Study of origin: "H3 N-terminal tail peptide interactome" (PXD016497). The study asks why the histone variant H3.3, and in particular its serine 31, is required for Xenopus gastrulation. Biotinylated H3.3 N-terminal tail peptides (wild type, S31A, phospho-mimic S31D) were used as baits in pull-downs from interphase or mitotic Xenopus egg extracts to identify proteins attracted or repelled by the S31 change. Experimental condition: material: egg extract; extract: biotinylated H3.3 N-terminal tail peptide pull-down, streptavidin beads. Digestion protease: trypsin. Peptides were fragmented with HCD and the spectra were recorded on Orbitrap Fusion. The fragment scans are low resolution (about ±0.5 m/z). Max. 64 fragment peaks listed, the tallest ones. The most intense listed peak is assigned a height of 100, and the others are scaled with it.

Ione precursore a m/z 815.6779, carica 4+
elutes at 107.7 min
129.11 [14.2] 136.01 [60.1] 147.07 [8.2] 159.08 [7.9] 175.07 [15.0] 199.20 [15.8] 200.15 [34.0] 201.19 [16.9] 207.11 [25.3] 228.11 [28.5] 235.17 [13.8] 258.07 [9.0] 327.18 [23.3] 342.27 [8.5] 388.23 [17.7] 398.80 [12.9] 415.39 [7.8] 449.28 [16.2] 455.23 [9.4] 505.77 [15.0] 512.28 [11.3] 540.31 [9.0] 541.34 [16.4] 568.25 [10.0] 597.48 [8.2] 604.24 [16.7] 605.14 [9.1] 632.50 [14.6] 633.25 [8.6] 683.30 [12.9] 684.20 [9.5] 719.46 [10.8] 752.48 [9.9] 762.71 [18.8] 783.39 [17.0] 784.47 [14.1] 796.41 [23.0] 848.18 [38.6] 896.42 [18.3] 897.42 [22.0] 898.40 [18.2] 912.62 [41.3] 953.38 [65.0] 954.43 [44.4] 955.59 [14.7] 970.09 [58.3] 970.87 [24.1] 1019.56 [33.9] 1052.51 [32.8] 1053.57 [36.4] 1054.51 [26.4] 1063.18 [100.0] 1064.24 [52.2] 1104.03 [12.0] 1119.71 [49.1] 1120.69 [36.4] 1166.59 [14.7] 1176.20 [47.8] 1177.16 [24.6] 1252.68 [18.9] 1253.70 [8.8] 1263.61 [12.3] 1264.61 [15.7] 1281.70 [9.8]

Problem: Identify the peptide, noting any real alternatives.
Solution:
#1 YAYGLDLILLSVDEGISGYRDDSLQTVKR 99%

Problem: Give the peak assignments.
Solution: 175.07 is y1, 848.18 is y15²⁺, 912.62 is y16²⁺, 970.09 is y17²⁺, 1019.56 is y18²⁺, 1063.18 is y19²⁺, 1119.71 is y20²⁺, 1176.20 is y21²⁺, 235.17 is b2, 455.23 is b4, 568.25 is b5, 683.30 is b6, 796.41 is b7, 783.39 is b14²⁺, 207.11 is a2, 540.31 is a5, 136.01 is imm Y

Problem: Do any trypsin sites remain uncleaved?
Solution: Cleavage was missed after R20 and K28, for a total of 2.

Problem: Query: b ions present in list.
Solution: b2, b4, b5, b6, b7 and b14.

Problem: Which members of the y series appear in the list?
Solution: y1, y15, y16, y17, y18, y19, y20 and y21.